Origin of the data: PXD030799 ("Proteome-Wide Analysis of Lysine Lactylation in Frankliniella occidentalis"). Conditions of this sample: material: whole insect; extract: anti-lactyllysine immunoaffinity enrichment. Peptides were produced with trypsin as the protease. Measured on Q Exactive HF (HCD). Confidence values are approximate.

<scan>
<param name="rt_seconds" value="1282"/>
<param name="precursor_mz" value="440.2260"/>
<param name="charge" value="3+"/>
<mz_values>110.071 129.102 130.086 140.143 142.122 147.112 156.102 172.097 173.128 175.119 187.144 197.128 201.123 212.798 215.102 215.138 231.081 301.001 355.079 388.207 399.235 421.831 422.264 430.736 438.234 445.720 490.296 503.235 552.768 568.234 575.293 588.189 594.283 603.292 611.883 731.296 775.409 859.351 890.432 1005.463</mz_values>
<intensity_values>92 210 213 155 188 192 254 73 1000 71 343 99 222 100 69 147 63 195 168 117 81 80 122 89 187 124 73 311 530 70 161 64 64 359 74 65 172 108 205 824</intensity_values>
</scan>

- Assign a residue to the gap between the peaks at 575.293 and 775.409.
  Gap: 200.116 | Match: lysine (K) with lactylation | Residue mass: 200.116

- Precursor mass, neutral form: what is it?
  The value is 1317.656 Da, the product of (m/z − 1.00728) and 3.

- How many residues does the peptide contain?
  Residues: 10.

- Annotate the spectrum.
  {"y1": 147.112, "y3": 438.234, "y4": 575.293, "y5": 775.409, "y5++": 388.207, "y6": 890.432, "y6++": 445.720, "y7": 1005.463, "y7++": 503.235, "y8++": 552.768, "y9++": 603.292, "b2": 215.138, "y1-H2O": 129.102, "y1-NH3": 130.086, "y9-H2O++": 594.283, "b2-H2O": 197.128, "a2": 187.144, "internal TV-CO": 173.128, "internal TV": 201.123, "internal VD": 215.102, "internal DDK[Lactyl]H": 568.234, "immonium H": 110.071}

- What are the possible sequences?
    ITVDDK[Lactyl]HYQK (0.90)

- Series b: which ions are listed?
  b2.

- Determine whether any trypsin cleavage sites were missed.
  No.